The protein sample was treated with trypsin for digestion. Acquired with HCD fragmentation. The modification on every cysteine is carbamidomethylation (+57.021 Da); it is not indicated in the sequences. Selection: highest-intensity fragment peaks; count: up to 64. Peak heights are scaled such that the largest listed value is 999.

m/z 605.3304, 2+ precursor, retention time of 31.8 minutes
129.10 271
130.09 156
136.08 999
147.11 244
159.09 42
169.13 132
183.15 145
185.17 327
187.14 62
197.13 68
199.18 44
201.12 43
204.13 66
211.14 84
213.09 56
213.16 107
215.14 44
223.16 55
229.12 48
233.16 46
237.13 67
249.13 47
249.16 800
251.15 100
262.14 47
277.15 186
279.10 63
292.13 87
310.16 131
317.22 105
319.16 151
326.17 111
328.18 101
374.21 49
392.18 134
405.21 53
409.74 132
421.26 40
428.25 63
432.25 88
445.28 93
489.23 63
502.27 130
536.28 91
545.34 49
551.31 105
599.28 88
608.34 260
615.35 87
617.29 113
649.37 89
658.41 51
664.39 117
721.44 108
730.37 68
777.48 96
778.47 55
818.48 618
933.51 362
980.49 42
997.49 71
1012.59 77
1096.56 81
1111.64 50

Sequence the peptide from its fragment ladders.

The precursor is at m/z 605.3304, its charge is 2+, and its neutral mass is 1208.646 Da.

The y-ion series, read from the C-terminus, with a start of 19.018 (water plus a proton):
y1 147.11: +128.09 = K
y2 204.13: +57.02 = G
y3 317.22: +113.09 = L/I
y4 445.28: +128.06 = Q
y5 608.34: +163.06 = Y
y6 721.44: +113.10 = L/I
y7 818.48: +97.04 = P
y8 933.51: +115.03 = D
y9 1096.56: +163.05 = Y
From the final y ion to the whole peptide (MH+): 113.09 = L/I

b ions: N-terminus first, starting mass one proton (1.007):
b2 277.15: +276.14 = tentatively L/I + Y, order unknown
b3 392.18: +115.03 = D
b4 489.23: +97.05 = P

With a calculated mass of 1208.644 Da, LYDPIYQLGK is the matched peptide. Telling L from I takes more than these masses.

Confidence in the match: 0.99
Peak annotations: y1-H2O (129.10), y1-NH3 (130.09), immonium Y (136.08), y1 (147.11), int PI-CO (183.15), y2 (204.13), int PI (211.14), int DP (213.09), a2 (249.16), b2 (277.15), int YD (279.10), int YQ (292.13), y3 (317.22), int DPI (326.17), int PIY (374.21), b3 (392.18), int IYQ (405.21), y7++ (409.74), y4-NH3 (428.25), y4 (445.28), b4 (489.23), int PIYQ (502.27), y5 (608.34), int PIYQL (615.35), y6 (721.44), y7 (818.48), y8 (933.51), y9 (1096.56)